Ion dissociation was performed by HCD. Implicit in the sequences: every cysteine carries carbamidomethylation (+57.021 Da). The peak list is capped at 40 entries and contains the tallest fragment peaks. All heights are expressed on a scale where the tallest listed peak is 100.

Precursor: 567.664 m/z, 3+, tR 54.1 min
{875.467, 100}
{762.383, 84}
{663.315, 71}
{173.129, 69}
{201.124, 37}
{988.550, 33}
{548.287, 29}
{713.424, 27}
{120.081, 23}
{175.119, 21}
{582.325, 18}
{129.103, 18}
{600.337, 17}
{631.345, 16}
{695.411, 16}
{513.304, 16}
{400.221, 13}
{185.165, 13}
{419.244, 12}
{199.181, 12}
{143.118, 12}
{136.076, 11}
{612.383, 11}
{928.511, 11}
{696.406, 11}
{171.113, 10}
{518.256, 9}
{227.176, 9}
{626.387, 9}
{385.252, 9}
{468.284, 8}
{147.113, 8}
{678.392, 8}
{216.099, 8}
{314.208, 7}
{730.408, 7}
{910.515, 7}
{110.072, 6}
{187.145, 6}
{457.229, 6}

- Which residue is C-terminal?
  R (arginine).

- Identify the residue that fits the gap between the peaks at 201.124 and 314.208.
  Measured gap 113.084 versus residue mass 113.084: a match to leucine or isoleucine (L/I).

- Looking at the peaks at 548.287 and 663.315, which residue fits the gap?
  The observed gap, 115.028, agrees with the residue mass of aspartate (D), 115.027.

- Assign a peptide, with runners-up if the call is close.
  TVIATNILLVDEIMR - very likely

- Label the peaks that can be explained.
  {"875.467": "y7", "762.383": "y6", "663.315": "y5", "173.129": "a2", "201.124": "b2", "988.550": "y8", "548.287": "y4", "713.424": "b7", "175.119": "y1", "582.325": "b6-H2O", "600.337": "b6", "695.411": "b7-H2O", "400.221": "internal-IATN", "419.244": "y3", "199.181": "internal-IL-CO", "227.176": "internal-IL", "468.284": "b5-H2O", "216.099": "internal-TN", "314.208": "b3", "457.229": "internal-LVDE"}